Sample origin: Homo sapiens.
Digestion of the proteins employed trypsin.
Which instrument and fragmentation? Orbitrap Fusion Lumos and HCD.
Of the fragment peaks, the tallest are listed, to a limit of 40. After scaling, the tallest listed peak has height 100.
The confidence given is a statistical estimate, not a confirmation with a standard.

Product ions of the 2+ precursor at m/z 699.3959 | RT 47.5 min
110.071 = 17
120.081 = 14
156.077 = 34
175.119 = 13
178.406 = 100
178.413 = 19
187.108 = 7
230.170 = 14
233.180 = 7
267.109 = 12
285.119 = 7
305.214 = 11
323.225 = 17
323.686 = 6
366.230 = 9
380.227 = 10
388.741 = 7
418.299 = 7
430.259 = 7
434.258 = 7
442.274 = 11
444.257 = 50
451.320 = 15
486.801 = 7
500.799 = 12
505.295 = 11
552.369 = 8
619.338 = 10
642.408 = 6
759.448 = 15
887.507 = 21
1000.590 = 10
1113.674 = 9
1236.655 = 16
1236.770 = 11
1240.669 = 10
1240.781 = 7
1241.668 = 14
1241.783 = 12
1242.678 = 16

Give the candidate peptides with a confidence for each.
[TMTpro]-HFGLQILEH - secure

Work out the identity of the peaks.
110.071: imm H
120.081: imm F
156.077: y1
267.109: y2-H2O
285.119: y2
305.214: tag ion
380.227: b4 2+
442.274: b1
444.257: b5 2+
500.799: b6 2+
759.448: b4
887.507: b5
1000.590: b6
1113.674: b7

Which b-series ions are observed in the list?
b1, b4, b5, b6 and b7.

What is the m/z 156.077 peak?
mz=156.077; ion=y1; description=the last residue (H), charge 1+

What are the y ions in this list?
y1 and y2.